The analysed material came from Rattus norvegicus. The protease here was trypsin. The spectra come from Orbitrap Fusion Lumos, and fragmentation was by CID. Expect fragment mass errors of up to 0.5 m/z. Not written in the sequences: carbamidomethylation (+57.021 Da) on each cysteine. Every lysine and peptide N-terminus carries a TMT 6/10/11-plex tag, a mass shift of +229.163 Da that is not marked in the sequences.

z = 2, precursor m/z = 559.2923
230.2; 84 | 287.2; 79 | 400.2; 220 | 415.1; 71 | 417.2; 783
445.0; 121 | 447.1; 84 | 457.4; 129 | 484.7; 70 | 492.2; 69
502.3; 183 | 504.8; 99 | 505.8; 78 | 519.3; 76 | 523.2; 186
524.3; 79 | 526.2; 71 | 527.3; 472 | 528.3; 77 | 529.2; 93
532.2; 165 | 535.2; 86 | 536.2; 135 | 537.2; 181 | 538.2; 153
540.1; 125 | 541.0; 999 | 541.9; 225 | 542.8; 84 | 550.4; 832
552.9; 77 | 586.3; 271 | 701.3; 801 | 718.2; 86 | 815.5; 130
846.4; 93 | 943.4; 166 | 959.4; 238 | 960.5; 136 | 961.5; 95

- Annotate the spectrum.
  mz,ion
417.2,y3 +NQR
532.2,y4 +D
718.2,y6 +GE
287.2,b1 +G
457.4,b3 +LG
586.3,b4 +E
701.3,b5 +D
815.5,b6 +N
943.4,b7 +Q
400.2,b2 or y3-NH3
550.4,p-H2O++

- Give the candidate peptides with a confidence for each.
  GLGEDNQR
Confidence in the match: 0.99
Other candidates: none found